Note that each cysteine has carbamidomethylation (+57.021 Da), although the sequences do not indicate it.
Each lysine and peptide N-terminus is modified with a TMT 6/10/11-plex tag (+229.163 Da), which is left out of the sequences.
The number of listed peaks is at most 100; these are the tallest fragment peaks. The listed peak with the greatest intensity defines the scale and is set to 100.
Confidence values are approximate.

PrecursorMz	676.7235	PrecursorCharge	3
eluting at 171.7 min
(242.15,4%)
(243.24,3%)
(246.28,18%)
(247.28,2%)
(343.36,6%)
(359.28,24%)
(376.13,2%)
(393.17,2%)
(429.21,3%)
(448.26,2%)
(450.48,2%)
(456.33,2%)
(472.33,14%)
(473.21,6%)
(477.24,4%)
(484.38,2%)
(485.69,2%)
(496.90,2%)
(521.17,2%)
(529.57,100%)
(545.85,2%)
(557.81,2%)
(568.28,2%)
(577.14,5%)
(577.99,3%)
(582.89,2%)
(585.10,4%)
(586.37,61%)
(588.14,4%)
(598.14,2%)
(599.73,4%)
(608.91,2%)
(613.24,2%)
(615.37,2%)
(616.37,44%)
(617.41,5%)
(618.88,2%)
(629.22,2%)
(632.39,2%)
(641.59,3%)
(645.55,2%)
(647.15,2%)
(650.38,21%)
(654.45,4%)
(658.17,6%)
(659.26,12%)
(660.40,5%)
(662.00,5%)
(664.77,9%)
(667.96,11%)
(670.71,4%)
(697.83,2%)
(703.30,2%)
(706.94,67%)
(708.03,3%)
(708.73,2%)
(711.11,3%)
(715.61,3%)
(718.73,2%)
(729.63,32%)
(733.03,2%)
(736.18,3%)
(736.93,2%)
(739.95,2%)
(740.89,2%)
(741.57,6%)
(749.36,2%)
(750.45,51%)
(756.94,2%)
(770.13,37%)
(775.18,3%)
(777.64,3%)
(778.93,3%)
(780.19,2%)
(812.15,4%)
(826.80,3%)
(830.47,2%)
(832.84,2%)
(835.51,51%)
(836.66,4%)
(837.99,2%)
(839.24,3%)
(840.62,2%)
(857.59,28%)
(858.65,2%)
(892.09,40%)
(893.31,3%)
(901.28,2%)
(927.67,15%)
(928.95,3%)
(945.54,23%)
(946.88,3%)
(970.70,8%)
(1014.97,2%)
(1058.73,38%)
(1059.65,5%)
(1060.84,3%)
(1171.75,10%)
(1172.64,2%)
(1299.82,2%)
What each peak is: y2 = 246.28 | b1 = 343.36 | y3 = 359.28 | y4 = 472.33 | y4+i = 473.21 | y5 = 529.57 | b9²⁺ = 586.37 | y6 = 616.37 | y6+i = 617.41 | b10²⁺ = 650.38 | b11²⁺ = 706.94 | b5 = 715.61 | y7 or y14²⁺ = 729.63 | b12²⁺ = 750.45 | b13-H2O²⁺ = 770.13 | b6 = 830.47 | b14²⁺ = 835.51 | y8-NH3 = 840.62 | y8 = 857.59 | y8+i = 858.65 | b15²⁺ = 892.09 | b16²⁺ = 927.67 | b7 = 945.54 | y9 = 970.70 | b8 = 1058.73 | b8+i = 1059.65 | b9 = 1171.75 | b9+i = 1172.64 | b10 = 1299.82
Likeliest peptide: ILDGSDDLLQLSGLLAR 99%
Mods: only the fixed ones
Error: +1.0 ppm
Intensity explained: 77%
Cleavages seen: 13 of 16
Observed mass: 2027.149 Da
Residues the ladder does not order: L2-S5

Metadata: Sample organism: Paratrimastix pyriformis. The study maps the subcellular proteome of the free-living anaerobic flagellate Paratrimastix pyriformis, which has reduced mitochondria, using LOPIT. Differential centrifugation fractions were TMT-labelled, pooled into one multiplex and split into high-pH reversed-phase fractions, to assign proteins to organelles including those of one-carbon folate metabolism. Sample conditions: material: cells; tmt channels: differential centrifugation subcellular fractions (LOPIT). The protease used was trypsin. Instrument = Orbitrap Fusion; fragmentation = CID. Fragments were measured at unit resolution, so match them within 0.5 m/z.